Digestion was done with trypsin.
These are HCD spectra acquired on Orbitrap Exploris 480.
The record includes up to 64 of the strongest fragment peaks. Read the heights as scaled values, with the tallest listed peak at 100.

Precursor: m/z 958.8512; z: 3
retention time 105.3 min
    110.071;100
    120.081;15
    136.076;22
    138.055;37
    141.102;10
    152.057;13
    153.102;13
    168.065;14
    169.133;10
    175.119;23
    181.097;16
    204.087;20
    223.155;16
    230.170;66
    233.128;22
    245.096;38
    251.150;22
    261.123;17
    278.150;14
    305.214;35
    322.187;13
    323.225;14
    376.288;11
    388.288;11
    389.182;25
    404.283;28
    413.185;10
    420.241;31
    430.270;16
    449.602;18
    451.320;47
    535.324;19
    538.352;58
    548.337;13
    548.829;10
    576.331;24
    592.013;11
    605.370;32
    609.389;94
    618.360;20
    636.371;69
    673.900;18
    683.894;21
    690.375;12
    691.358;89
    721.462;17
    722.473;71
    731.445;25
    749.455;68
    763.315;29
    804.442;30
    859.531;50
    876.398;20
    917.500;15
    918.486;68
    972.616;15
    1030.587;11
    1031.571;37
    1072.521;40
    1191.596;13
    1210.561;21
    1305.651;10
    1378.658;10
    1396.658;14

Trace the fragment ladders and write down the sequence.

The 3+ precursor ion, m/z 958.8512, has neutral mass 2873.532 Da.

y series, C-terminal end first, starting from the mass of water plus a proton (19.018):
y1 451.320: +432.302 = K(+304.21)
y2 538.352: +87.032 = S
y3 609.389: +71.037 = A
y4 722.473: +113.084 = L/I
y5 859.531: +137.058 = H
y6 972.616: +113.085 = L/I
End of the y ladder to MH+: 1901.92 = a stretch of undetermined residues

Starting from a proton (1.007), the b series reads from the N-terminus:
b1 420.241: +419.234 = possibly D, after taking off the terminal +304.21
b ion 576.331: +156.090 = a gap, perhaps R, or G + V
b ion 691.358: +115.027 = D
b ion 804.442: +113.084 = L/I
b ion 918.486: +114.044 = N
b ion 1031.571: +113.085 = L/I
b ion 1191.596: +160.025 = C(+57.02)
b ion 1305.651: +114.055 = N

Across the two ladders, b 1305.651 to the complement of y 972.616: 597.28 = a stretch of undetermined residues

That gives <gap 419.234><gap 156.090>DLNLC[+57.0215]N<gap 597.28>LHLASK[+304.2071]; these steps do not settle the rest. Read L as L or I.

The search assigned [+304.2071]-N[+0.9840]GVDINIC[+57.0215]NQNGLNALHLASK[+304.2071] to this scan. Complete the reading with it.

Gap 419.234 -> [+304.2071]-N[+0.9840] (419.234)
Gap 156.090 -> GV (156.090)
Gap 597.28 -> QNGLNA (597.287)
Total: 2873.531 Da calculated, 2873.532 Da from the precursor.

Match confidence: very strong
Peak annotations: 110.071 -> H immonium, 609.389 -> y3, 691.358 -> b4, 722.473 -> y4, 918.486 -> b6, 538.352 -> y2, 859.531 -> y5, 451.320 -> y1, 1031.571 -> b7, 305.214 -> cleaved tag, 420.241 -> b1, 804.442 -> b5, 576.331 -> b3, 251.150 -> internal-LH, 430.270 -> y5++, 223.155 -> internal-LH-CO, 972.616 -> y6, 322.187 -> internal-ALH, 1191.596 -> b8, 548.337 -> a3, 1305.651 -> b9